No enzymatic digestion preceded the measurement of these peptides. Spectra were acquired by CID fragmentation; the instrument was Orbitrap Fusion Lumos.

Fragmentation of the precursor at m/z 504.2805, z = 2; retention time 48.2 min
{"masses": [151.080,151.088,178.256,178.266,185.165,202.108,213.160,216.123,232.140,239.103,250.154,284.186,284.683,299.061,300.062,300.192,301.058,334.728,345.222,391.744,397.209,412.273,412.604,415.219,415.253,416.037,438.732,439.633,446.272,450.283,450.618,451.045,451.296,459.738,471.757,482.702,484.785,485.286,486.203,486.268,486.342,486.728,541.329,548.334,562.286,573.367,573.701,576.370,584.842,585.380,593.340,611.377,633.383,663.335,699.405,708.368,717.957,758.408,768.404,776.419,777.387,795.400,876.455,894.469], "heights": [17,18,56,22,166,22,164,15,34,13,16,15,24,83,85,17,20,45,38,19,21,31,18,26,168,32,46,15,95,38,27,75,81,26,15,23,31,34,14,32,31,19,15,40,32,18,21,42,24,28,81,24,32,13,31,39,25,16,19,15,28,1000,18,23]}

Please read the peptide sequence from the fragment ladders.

The precursor ion at m/z 504.2805 carries charge 2+, so its neutral mass is 1006.546 Da.

y series read C-terminus first; origin at water plus a proton (19.018):
y2 232.140: +213.122 = a gap (could be G + R, or N + V, in either order)
y3 345.222: +113.082 = L/I
y4 446.272: +101.050 = T
y5 593.340: +147.068 = F
y6 708.368: +115.028 = D
y7 795.400: +87.032 = S
y8 894.469: +99.069 = V
Whole peptide (MH+) minus the last y ion: 113.08 = L/I

With a proton (1.007) as the starting point, the b ladder from the N-terminus reads:
b2 213.160: +212.153 = a gap (could be L/I + V, in either order)
b3 300.192: +87.032 = S
b4 415.219: +115.027 = D
b5 562.286: +147.067 = F
b6 663.335: +101.049 = T
b7 776.419: +113.084 = L/I
Delta mass, final b ion to full peptide (MH+ minus water): 213.12 = a gap (could be G + R, or N + V, in either order)

That gives LVSDFTL{213.122}; these steps do not settle the rest. Leu and Ile weigh the same, so both are written L.

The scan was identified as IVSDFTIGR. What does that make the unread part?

GR weighs 213.123, for the gap of 213.122.
Total: 1006.545 Da calculated, 1006.546 Da from the precursor.

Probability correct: 0.99
What each peak is:
a2	185.17
b2	213.16
y2	232.14
b3	300.19
y3	345.22
b4-18	397.21
b4	415.22
y8-18^2	438.73
y4	446.27
b5	562.29
y5	593.34
b6	663.34
y6	708.37
b7-18	758.41
b7	776.42
y7-18	777.39
y7	795.40
y8-18	876.46
y8	894.47